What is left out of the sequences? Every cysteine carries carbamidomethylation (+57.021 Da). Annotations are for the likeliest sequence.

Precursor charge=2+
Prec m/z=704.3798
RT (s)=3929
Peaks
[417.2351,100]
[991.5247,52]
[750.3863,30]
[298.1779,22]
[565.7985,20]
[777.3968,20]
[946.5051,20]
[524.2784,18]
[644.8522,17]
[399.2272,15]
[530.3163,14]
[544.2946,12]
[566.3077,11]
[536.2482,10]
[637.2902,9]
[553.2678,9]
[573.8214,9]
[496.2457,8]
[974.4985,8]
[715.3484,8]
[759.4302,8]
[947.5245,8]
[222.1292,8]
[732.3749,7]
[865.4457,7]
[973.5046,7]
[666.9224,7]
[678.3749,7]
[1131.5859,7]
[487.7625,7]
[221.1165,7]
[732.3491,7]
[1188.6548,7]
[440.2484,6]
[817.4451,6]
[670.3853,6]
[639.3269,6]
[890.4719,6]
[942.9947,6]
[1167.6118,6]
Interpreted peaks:
221.1165	y2 +TT
417.2351	y4 +PV
530.3163	y5 +L
759.4302	y7 +QT
777.3968	b6
991.5247	b8 +TL
399.2272	y4-H2O
973.5046	b8-H2O
974.4985	b8-NH3
298.1779	int PVT
440.2484	int QTLP
536.2482	int QPYF
750.3863	int PYFQTL
Peptide: LQPYFQTLPVTT
Match confidence: 90%
Not ruled out: none close
Mods: none
Chemical formula: C67H102N14O19
Bonds covered: 5 of 11
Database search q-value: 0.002
Organism: Bos taurus
Cleavage: one end was not made by the enzyme

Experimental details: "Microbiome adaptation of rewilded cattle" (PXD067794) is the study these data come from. Sample from Bos taurus. Conditions of this sample: material: feces; setting: rewilded free-ranging herd, forest and coastal foraging; extract: microbial cell protein, in-gel tryptic digest. Protease used: trypsin. Recorded on timsTOF Pro.